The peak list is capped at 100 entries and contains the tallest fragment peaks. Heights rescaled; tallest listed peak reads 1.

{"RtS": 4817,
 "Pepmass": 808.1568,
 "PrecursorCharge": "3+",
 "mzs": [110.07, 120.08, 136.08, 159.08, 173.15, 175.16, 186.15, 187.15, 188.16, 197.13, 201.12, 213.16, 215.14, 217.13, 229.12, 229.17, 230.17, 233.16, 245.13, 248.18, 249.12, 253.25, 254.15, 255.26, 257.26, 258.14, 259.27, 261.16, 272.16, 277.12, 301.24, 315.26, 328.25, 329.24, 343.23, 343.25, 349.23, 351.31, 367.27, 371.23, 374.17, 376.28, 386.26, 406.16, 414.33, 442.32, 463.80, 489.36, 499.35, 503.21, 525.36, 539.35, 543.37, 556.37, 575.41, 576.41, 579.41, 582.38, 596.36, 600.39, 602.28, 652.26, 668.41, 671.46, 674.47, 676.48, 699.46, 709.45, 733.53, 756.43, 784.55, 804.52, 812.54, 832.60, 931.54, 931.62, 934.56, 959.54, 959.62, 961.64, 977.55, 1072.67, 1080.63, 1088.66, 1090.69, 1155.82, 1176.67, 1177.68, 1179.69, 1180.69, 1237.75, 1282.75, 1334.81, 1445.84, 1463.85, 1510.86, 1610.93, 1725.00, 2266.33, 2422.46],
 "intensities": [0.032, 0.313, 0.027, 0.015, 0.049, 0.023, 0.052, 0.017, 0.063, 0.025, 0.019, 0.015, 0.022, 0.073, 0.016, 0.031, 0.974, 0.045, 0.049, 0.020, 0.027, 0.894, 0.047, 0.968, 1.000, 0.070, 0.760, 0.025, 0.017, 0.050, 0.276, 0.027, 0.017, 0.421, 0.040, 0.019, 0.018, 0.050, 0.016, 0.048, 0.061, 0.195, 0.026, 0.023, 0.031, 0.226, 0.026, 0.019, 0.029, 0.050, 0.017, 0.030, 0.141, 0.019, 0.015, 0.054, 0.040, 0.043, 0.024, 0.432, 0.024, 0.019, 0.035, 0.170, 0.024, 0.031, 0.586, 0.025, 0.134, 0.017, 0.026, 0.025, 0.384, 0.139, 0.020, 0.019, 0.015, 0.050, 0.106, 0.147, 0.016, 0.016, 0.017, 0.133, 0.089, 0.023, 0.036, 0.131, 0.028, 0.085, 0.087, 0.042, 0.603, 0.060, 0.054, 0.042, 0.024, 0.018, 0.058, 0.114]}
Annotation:
mz,ion
230.17,intact tag
1334.81,y7
699.46,b5
600.39,b4
329.24,b1
812.54,b6
120.08,immonium F
301.24,a1
442.32,b2
376.28,y1
671.46,a5
961.64,y4
543.37,b3
832.60,y3
733.53,y2
1088.66,b8
2422.46,prec
959.62,b7
1090.69,y5
1237.75,y6
258.14,internal TGV
374.17,internal FEP
1445.84,y8-H2O
1463.85,y8
503.21,internal EPFE
959.54,internal PFEEVK[+229.1629]
371.23,internal LTGV
254.15,internal LTG-H2O
582.38,b4-H2O
414.33,a2
784.55,a6
602.28,internal PFEEV
406.16,internal FEE
931.54,y12-H2O^2+
931.62,a7
525.36,b3-H2O
272.16,internal LTG
1072.67,y5-H2O
367.27,y2^2+
Matches: {"[+229.1629]-VLTGVLFEPFEEVK[+229.1629]K[+229.1629]": 0.99}
Molecular formula: C107[13C]12H191N20[15N]3O29 | Error: -0.2 ppm | Explained intensity: 54% | Cleavages seen: 14 of 14 | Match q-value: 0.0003 | Source protein: Ferritin (KIW84_021040, A0A9D4YB96) | Position in protein: 86-100 | Organism: Pisum sativum | Observed mass: 2421.449 Da | Residues whose order the peaks leave open: none

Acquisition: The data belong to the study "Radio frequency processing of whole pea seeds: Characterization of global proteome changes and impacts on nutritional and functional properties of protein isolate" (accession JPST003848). The material is from Lathyrus oleraceus subsp. oleraceus. Sample details: material: seed protein isolate. The digest was prepared with trypsin. Mass spectrometer used: Q Exactive.